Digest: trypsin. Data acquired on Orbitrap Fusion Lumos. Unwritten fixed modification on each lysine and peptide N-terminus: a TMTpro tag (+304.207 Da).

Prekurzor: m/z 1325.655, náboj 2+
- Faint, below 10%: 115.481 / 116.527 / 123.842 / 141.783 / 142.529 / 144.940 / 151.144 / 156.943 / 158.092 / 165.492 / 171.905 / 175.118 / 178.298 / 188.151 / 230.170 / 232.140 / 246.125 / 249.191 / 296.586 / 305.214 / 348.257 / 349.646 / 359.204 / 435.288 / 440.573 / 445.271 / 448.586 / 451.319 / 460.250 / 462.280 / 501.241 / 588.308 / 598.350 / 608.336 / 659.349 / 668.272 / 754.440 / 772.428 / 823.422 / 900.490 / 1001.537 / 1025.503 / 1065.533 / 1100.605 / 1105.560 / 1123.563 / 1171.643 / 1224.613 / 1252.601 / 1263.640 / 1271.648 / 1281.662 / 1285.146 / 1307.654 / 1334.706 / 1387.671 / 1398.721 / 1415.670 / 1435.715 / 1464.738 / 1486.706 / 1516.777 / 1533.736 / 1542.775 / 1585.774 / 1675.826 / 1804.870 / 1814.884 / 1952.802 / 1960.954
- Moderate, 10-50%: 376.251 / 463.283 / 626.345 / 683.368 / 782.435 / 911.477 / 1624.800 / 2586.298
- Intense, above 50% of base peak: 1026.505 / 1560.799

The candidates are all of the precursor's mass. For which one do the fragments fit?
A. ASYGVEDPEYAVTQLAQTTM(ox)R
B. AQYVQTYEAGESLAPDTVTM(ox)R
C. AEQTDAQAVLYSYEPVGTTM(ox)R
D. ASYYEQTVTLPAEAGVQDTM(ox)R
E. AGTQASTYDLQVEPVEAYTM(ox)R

A, ASYGVEDPEYAVTQLAQTTM(ox)R.

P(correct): 0.99
Assignments: y1+ = 175.118 | y9+ = 1065.533 | y12+ = 1398.721 | y14+ = 1624.800 | b1+ = 376.251 | b2+ = 463.283 | b3+ = 626.345 | b4+ = 683.368 | b5+ = 782.435 | b6+ = 911.477 | b7+ = 1026.505 | b8+ = 1123.563 | b9+ = 1252.601 | b10+ = 1415.670 | b11+ = 1486.706 | b12+ = 1585.774 | b14+ = 1814.884 | y1-NH3+ = 158.092 | y3-CH4SO+ = 359.204 | y4-CH4SO+ = 460.250 | y5-CH4SO+ = 588.308 | y6-CH4SO+ = 659.349 | y7-CH4SO+ = 772.428 | y8-CH4SO+ = 900.490 | y9-CH4SO+ = 1001.537 | y10-CH4SO+ = 1100.605 | y11-CH4SO+ = 1171.643 | y12-CH4SO+ = 1334.706 | y14-CH4SO+ = 1560.799 | y15-CH4SO+ = 1675.826 | y16-CH4SO+ = 1804.870 | y18-CH4SO+ = 1960.954 | b2-H2O+ = 445.271 | b3-H2O+ = 608.336 | b8-H2O+ = 1105.560 | a1+ = 348.257 | a2+ = 435.288 | a3+ = 598.350 | a5+ = 754.440 | a9+ = 1224.613 | a10+ = 1387.671 | intact tag = 305.214